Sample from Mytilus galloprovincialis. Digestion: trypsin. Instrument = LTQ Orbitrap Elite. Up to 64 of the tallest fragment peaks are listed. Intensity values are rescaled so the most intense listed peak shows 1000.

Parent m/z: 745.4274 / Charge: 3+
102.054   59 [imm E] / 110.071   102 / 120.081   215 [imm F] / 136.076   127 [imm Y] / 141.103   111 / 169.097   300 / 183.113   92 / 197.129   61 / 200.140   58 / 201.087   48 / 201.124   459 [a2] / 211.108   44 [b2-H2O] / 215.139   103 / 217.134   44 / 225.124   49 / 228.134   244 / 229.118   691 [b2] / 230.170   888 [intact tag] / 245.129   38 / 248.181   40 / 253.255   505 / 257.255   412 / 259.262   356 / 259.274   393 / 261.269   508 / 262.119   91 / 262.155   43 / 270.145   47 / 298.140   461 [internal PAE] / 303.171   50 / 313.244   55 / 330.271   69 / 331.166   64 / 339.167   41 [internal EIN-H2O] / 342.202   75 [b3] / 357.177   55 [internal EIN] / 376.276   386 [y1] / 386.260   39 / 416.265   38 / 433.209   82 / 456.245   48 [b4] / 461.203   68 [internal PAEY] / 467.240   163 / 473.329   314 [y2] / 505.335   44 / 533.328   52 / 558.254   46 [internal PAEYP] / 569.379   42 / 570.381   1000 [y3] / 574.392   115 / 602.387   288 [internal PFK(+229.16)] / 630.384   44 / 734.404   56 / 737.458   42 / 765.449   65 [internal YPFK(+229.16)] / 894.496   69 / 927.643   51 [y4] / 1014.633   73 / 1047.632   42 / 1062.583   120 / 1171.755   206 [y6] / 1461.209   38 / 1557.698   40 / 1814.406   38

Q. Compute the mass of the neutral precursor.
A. Evaluating 3 × (m/z − 1.00728) gives 2233.260 Da.

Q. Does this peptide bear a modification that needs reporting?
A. Affirmative: a TMT 6/10/11-plex tag on K12 and a TMT 6/10/11-plex tag on K15.

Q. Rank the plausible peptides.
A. VEINFPAEYPFK(+229.16)PPK(+229.16) (0.99)

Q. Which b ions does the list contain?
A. b2, b3 and b4.

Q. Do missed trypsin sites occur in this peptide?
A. Count: 0.